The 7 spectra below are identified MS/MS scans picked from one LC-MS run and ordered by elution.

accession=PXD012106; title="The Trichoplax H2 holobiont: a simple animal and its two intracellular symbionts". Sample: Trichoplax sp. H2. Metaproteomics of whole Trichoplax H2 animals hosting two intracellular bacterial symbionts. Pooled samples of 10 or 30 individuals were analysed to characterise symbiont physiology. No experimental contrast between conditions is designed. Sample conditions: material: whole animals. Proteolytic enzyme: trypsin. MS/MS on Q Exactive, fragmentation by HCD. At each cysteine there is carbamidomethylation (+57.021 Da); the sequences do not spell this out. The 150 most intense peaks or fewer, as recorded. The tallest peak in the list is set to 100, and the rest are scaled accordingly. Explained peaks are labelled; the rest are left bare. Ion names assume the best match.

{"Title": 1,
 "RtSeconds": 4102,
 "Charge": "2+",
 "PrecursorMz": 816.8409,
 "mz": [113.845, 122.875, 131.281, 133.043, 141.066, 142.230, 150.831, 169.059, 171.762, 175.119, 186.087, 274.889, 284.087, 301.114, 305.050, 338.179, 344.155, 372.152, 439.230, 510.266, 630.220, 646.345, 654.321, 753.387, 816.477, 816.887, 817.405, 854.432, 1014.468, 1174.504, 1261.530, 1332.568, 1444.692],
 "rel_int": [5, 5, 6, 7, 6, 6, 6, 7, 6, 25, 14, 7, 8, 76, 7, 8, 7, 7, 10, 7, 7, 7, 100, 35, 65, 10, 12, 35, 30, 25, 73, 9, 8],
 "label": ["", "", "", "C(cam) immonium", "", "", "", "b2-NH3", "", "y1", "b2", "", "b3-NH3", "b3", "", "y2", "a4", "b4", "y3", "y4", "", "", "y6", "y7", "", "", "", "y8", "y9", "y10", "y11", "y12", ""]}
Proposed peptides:
* ANDASCCTVGSATYR, near certain

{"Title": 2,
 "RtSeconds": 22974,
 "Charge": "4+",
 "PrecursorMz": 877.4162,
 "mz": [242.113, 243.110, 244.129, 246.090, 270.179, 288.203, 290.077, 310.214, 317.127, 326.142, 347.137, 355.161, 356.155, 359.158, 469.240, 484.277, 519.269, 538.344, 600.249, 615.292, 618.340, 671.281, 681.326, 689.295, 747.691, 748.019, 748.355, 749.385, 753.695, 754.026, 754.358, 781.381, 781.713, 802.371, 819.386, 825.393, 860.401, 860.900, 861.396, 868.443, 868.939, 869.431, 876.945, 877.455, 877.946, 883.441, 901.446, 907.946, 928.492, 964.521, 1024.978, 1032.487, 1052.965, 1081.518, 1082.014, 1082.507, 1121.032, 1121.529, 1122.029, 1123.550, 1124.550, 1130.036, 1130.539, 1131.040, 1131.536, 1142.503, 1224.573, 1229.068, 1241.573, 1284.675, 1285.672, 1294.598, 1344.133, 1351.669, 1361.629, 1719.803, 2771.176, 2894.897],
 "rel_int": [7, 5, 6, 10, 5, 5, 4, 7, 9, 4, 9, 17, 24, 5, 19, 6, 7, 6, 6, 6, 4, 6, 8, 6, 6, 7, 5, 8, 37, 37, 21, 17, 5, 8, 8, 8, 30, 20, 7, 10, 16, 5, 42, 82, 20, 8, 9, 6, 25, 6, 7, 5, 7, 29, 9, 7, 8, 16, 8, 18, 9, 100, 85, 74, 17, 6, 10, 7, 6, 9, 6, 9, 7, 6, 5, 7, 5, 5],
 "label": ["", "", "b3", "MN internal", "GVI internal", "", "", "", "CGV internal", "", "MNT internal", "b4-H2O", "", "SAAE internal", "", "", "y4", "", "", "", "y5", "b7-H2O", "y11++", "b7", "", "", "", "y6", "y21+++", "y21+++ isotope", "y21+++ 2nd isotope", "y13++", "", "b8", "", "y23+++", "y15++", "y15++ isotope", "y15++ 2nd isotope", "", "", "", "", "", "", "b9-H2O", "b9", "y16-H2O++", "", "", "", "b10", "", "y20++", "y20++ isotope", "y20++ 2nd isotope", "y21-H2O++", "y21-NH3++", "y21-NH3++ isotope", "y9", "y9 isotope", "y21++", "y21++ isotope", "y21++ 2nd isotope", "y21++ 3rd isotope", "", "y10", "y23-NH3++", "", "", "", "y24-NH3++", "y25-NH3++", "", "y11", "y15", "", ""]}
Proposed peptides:
* AATECGVIVMNTPGGNTLSAAEHTCTLMVCLAR as its M+1 isotope, very likely

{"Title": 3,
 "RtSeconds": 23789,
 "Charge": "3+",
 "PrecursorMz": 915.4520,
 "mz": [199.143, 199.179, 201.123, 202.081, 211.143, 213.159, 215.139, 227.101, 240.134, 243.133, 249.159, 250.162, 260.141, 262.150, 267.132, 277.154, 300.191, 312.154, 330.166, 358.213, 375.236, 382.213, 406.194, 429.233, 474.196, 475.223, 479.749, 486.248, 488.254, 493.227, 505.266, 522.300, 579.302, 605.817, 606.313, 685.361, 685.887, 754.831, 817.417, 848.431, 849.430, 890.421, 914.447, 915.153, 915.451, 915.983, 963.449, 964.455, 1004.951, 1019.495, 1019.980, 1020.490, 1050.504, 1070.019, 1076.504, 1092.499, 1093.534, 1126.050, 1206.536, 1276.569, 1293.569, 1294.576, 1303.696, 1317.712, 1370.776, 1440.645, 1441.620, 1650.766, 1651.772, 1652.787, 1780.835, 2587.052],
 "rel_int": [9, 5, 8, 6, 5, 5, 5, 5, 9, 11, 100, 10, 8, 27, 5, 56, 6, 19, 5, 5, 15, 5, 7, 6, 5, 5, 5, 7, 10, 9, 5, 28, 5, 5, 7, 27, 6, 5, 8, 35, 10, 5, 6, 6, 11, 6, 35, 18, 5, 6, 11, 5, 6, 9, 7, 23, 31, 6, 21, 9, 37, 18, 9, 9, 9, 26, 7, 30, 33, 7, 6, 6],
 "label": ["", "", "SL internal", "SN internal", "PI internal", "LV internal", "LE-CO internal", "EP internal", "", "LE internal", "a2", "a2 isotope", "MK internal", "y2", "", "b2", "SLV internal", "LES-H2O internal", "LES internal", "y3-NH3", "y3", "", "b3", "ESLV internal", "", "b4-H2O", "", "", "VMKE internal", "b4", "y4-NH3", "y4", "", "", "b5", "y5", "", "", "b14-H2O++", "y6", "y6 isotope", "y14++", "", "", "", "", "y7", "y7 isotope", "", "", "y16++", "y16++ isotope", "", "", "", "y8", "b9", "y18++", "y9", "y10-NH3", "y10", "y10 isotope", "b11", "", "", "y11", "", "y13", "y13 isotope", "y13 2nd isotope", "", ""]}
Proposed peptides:
* YLESLVMKEPIFSNEDYYFLSR as its M+1 isotope, near certain

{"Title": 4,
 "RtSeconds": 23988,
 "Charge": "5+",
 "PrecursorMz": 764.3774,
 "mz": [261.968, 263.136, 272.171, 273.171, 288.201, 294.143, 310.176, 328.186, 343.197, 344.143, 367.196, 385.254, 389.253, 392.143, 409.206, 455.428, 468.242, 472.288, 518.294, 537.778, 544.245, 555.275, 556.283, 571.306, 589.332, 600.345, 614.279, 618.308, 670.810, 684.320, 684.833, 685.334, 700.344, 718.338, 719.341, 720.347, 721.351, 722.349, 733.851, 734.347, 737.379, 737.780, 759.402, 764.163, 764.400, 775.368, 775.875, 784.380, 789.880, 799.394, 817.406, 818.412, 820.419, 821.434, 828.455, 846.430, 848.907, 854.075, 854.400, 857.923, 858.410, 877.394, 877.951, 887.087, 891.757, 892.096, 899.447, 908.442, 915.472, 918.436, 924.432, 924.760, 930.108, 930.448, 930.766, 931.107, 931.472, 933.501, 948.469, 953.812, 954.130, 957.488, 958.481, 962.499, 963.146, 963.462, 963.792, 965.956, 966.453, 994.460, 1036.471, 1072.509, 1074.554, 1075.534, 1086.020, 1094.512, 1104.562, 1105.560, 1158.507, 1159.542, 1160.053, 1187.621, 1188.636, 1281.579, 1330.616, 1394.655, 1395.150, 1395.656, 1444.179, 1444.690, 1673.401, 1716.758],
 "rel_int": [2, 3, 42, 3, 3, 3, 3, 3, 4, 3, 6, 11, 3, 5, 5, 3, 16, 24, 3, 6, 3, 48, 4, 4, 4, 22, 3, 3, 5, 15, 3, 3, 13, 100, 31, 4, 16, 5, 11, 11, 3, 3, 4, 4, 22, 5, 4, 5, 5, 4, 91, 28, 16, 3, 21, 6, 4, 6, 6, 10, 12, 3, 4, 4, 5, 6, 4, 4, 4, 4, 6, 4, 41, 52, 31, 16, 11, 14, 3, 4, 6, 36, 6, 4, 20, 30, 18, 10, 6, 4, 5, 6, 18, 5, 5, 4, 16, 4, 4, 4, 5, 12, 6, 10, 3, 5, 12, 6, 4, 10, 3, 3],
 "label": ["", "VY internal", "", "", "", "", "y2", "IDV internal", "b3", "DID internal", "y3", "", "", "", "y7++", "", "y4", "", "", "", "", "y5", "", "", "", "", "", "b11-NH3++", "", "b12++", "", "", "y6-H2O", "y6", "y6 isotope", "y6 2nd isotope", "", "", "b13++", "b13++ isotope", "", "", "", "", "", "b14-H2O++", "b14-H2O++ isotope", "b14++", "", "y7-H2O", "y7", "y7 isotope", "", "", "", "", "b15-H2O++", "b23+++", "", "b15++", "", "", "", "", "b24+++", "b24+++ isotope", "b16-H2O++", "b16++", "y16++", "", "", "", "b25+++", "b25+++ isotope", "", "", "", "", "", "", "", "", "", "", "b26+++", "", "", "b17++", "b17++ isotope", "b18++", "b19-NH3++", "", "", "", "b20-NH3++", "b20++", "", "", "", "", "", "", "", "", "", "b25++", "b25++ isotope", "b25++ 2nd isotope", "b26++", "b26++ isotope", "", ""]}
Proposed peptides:
* VKDNVESLTEHDVTFTDGTVEKDIDVIVYSTGYK as its M+1 isotope, near certain

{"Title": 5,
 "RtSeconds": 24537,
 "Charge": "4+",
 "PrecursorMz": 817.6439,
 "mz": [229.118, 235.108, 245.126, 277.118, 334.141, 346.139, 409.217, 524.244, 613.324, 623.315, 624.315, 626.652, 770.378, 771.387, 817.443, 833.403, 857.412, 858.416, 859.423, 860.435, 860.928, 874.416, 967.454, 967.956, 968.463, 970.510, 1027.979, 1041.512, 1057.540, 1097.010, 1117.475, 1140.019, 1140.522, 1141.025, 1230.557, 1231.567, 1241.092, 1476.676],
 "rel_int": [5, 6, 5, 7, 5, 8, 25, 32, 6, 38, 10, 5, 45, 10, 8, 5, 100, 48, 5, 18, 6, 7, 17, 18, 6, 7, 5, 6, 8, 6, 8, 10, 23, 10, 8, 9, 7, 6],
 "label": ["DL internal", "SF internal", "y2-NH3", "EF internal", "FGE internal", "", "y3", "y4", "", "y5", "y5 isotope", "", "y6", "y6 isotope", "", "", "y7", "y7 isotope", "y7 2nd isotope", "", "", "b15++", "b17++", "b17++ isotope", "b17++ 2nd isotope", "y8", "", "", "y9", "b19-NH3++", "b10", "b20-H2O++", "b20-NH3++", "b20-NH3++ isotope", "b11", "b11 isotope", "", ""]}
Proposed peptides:
* DVGEQTSREDLKEIFGEFESISFVDFSR as its M+1 isotope, very likely

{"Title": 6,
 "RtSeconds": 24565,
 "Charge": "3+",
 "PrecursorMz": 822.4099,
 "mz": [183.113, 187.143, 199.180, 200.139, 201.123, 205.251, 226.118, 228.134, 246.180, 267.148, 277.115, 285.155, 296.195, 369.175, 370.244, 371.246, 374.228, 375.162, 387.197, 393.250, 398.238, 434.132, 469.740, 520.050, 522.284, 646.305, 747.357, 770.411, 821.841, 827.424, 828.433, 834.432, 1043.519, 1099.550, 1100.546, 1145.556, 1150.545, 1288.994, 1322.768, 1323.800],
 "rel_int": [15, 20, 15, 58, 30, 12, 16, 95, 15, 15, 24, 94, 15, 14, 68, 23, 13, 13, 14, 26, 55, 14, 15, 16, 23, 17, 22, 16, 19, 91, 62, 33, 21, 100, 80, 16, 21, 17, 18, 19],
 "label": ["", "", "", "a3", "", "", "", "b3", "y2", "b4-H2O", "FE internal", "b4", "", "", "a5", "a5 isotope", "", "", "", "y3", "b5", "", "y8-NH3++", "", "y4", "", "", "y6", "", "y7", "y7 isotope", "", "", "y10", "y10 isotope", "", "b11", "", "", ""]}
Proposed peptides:
* GIGGIFFDDLDTLGSQGTFEFVK as its M+2 isotope, very likely

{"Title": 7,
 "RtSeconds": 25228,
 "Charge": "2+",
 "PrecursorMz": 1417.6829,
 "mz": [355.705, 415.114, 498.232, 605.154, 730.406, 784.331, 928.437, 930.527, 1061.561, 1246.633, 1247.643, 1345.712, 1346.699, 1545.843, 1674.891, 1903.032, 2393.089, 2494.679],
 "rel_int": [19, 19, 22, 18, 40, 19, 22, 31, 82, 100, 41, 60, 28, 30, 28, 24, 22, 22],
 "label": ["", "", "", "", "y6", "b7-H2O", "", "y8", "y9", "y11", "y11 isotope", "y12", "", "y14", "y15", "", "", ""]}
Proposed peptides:
* GFGYTEFEDLESLVNAMSLNDQLLK as its M+1 isotope, very likely